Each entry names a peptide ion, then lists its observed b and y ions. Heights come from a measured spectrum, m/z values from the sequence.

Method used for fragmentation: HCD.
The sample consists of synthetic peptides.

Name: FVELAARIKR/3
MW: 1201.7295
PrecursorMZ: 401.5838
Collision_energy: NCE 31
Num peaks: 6
175.119 16 y1
247.144 5 b2
357.740 5 y6 2+
414.282 18 y7 2+
478.804 100 y8 2+
528.338 39 y9 2+

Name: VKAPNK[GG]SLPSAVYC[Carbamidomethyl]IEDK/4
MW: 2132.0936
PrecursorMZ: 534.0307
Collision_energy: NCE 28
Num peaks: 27
147.113 7 y1
228.171 15 b2
252.637 2 y4 2+
262.140 14 y2
299.208 7 b3
332.652 5 y5 2+
376.724 2 b6 2+
391.182 15 y3
414.184 28 y6 2+
463.718 6 y7 2+
476.782 7 b8 2+
504.266 36 y4
510.303 2 b5
525.309 3 b9 2+
568.825 8 b10 2+
591.279 11 y10 2+
604.343 45 b11 2+
653.878 33 b12 2+
664.297 70 y5
735.409 7 b13 2+
752.441 2 b6
815.424 3 b14 2+
827.360 100 y6
926.429 11 y7
952.557 15 b8
997.466 5 y8
1084.498 3 y9

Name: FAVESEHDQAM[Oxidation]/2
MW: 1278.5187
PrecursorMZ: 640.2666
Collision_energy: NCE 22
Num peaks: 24
166.053 80 y1
219.113 91 b2
237.090 47 y2
318.181 35 b3
365.149 3 y3
447.224 20 b4
480.176 4 y4
481.680 2 y8 2+
522.225 13 b9 2+
531.214 69 y9 2+
534.256 4 b5
557.744 12 b10 2+
566.732 10 y10 2+
617.235 10 y5
663.298 3 b6
746.277 12 y6
800.357 4 b7
833.309 67 y7
915.384 8 b8
962.352 100 y8
1043.443 52 b9
1061.420 79 y9
1114.480 91 b10
1132.458 11 y10

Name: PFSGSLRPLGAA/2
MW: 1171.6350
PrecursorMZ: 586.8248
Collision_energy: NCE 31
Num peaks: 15
161.092 2 y2
245.128 20 b2
332.160 6 b3
389.182 1 b4
428.250 8 y5
506.782 1 b10 2+
542.301 4 b11 2+
584.352 3 y6
697.436 4 y7
745.399 5 b7
784.468 6 y8
841.489 21 y9
928.521 100 y10
1012.557 2 b10
1075.589 40 y11

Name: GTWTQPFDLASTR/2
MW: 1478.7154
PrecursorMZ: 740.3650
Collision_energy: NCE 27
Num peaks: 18
159.076 1 b2
175.119 2 y1
276.167 1 y2
345.156 4 b3
363.199 4 y3
434.236 4 y4
446.203 12 b4
453.738 4 y8 2+
517.767 1 y9 2+
547.320 5 y5
574.262 4 b5
661.330 2 y11 2+
662.347 3 y6
711.854 1 y12 2+
809.415 3 y7
906.468 100 y8
1034.526 12 y9
1135.574 12 y10

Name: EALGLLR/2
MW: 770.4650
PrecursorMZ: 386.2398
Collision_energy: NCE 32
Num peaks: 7
175.119 23 y1
201.087 9 b2
288.203 23 y2
401.287 14 y3
458.309 100 y4
571.393 30 y5
642.430 4 y6

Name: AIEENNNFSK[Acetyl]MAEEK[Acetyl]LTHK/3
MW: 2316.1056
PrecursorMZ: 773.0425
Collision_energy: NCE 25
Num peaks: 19
147.113 4 y1
185.128 42 b2
314.171 10 b3
385.219 2 y3
443.214 3 b4
564.790 5 y9 2+
668.409 2 y5
693.358 17 y11 2+
766.893 15 y12 2+
797.452 7 y6
823.914 18 y13 2+
880.935 17 y14 2+
926.494 9 y7
937.957 41 y15 2+
997.531 12 y8
1002.478 50 y16 2+
1067.000 100 y17 2+
1128.572 9 y9
1385.709 6 y11

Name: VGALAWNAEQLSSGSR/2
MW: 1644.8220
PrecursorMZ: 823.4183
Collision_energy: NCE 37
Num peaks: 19
157.097 53 b2
175.119 18 y1
228.134 100 b3
319.172 10 y3
341.218 10 b4
406.204 17 y4
412.255 7 b5
493.237 36 y5
598.335 5 b6
606.321 25 y6
712.378 2 b7
734.379 42 y7
783.415 2 b8
863.422 43 y8
934.459 57 y9
1048.502 93 y10
1234.581 92 y11
1305.618 57 y12
1418.702 4 y13

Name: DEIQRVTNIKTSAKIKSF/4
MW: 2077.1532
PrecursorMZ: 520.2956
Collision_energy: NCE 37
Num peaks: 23
166.086 100 y1
245.077 96 b2
253.118 40 y2
321.664 5 b5 2+
381.213 34 y3
390.734 9 y7 2+
441.258 12 y8 2+
494.297 16 y4
531.654 8 y14 3+
574.340 38 y15 3+
599.333 19 b10 2+
612.035 36 y16 3+
618.869 8 y11 2+
622.392 12 y5
642.321 17 b5
669.393 6 y12 2+
693.429 10 y6
718.927 11 y13 2+
741.389 5 b6
780.461 25 y7
881.509 38 y8
956.480 6 b8
1009.604 10 y9

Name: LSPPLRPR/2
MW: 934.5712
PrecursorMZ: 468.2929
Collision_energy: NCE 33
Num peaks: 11
175.119 8 y1
201.123 6 b2
272.172 4 y2
319.708 10 y5 2+
368.235 100 y6 2+
411.751 28 y7 2+
541.357 2 y4
638.410 19 y5
664.414 1 b6
735.462 15 y6
822.494 3 y7

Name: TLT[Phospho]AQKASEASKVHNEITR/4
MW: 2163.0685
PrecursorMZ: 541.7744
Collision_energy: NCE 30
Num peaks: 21
175.119 16 y1
215.139 75 b2
385.201 24 y6 2+
389.251 24 y3
396.153 10 b3
434.735 23 y7 2+
481.251 11 y13 3+
498.783 25 y8 2+
518.293 25 y4
523.950 27 y14 3+
566.636 13 y15 3+
577.817 53 y10 2+
590.315 71 y16 3+
632.336 40 y5
642.339 30 y11 2+
650.653 32 y17 3+
685.855 85 y12 2+
721.373 100 y13 2+
769.395 46 y6
785.421 46 y14 2+
868.464 27 y7

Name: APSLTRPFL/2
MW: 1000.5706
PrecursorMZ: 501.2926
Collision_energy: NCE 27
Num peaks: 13
132.102 2 y1
169.097 16 b2
256.129 6 b3
369.213 2 b4
376.223 5 y3
435.745 2 b8 2+
465.774 100 y8 2+
532.324 5 y4
626.362 4 b6
633.372 26 y5
746.456 15 y6
833.488 58 y7
930.541 5 y8

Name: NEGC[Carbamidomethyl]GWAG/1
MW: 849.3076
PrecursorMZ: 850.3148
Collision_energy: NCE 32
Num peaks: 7
244.093 100 b2
301.114 52 b3
333.156 13 y3
461.145 49 b4
518.166 26 b5
704.246 37 b6
775.283 47 b7